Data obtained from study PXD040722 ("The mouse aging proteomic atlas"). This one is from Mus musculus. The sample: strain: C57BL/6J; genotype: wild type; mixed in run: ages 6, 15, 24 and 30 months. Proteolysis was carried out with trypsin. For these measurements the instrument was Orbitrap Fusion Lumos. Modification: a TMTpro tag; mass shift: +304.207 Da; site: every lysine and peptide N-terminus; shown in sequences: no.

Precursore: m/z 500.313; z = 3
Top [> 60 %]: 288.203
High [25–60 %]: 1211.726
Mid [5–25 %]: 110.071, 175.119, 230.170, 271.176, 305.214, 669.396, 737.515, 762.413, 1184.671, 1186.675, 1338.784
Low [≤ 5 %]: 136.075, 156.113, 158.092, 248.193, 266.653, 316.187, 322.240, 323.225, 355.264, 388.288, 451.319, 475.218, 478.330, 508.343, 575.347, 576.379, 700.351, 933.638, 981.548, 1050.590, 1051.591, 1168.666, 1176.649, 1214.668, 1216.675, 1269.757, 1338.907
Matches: {"KPVYDLR": "90%"}
Theoretical neutral mass: 1497.9164 Da
Intensity explained: 64%
Bonds covered: 4 of 6
From protein: Titin (Ttn, A2ASS6)
Measured neutral mass: 1497.917 Da
Order not shown by the fragments: P2-V3, Y4-D5
Ions assigned:
136.075: imm(Y)
158.092: y_1-NH3+
175.119: y_1+
271.176: y_2-NH3+
288.203: y_2+
305.214: tag ion
475.218: int(PVYD)
737.515: b_1+
762.413: y_6+
933.638: b_3+
1211.726: b_5+